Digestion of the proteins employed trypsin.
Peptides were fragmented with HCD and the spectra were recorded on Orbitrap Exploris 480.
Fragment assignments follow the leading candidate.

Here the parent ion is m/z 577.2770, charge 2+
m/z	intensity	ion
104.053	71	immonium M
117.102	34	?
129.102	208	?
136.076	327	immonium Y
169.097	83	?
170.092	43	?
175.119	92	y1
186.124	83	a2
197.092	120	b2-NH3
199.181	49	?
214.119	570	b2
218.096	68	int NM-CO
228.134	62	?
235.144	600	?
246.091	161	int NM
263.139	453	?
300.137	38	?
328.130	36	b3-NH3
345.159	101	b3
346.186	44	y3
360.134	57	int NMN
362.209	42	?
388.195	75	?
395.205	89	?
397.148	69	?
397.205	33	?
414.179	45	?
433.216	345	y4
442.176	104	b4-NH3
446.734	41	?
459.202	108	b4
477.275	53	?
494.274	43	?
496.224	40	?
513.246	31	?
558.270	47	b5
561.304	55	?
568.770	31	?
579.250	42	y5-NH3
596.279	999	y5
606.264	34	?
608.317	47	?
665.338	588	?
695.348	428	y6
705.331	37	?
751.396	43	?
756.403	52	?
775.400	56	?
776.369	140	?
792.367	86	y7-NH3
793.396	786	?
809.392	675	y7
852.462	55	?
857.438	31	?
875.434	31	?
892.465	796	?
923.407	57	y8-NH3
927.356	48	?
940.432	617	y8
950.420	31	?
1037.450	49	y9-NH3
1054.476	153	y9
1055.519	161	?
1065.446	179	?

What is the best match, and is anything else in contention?
VNMNVYSNGR
Confidence: 99%
Likely co-fragmented peptide: VYVQGNVGYR (2+), giving 263.14 -> b2; 362.21 -> b3; 395.21 -> y3; 494.27 -> y4; 608.32 -> y5; 665.34 -> y6; 793.40 -> y7; 892.47 -> y8